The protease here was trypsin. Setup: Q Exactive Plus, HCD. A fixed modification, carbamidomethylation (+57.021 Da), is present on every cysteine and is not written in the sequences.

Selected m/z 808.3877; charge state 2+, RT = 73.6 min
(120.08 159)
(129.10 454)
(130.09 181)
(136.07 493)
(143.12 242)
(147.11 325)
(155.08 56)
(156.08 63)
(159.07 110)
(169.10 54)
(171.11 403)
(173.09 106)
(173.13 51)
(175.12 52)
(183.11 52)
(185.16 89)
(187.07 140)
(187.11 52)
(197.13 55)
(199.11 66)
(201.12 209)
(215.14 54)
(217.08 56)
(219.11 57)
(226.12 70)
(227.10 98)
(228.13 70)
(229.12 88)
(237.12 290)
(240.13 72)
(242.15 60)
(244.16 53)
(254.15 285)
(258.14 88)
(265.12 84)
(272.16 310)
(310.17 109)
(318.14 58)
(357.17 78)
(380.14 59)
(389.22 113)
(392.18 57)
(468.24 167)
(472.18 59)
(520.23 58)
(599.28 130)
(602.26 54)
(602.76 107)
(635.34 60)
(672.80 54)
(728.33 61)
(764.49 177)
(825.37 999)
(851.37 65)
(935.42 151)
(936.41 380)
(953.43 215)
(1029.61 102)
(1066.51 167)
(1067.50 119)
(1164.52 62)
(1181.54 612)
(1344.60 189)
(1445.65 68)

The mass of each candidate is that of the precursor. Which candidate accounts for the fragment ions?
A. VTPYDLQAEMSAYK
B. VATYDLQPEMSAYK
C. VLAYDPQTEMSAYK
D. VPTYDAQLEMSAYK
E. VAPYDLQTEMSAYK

B, namely VATYDLQPEMSAYK. Ion matches (b and y): 6 for A, 13 for B, 5 for C, 6 for D and 7 for E.

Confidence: firm
Peak labels: {"129.10": "y1-H2O", "130.09": "y1-NH3", "136.07": "imm(Y)", "143.12": "a2", "147.11": "y1", "155.08": "internal-AT-H2O", "159.07": "internal-SA", "171.11": "b2", "173.09": "internal-AT", "199.11": "internal-PE-CO", "201.12": "internal-DL-CO", "226.12": "internal-QP", "227.10": "internal-PE", "229.12": "internal-DL", "237.12": "internal-TY-CO", "242.15": "internal-LQ", "244.16": "a3", "254.15": "b3-H2O", "265.12": "internal-TY", "272.16": "b3", "310.17": "y2", "357.17": "internal-DLQ", "380.14": "internal-TYD", "468.24": "y4", "520.23": "internal-YDLQ", "599.28": "y5", "672.80": "y11++", "825.37": "y7", "935.42": "y8-H2O", "936.41": "y8-NH3", "953.43": "y8", "1066.51": "y9", "1164.52": "y10-NH3", "1181.54": "y10", "1344.60": "y11", "1445.65": "y12"}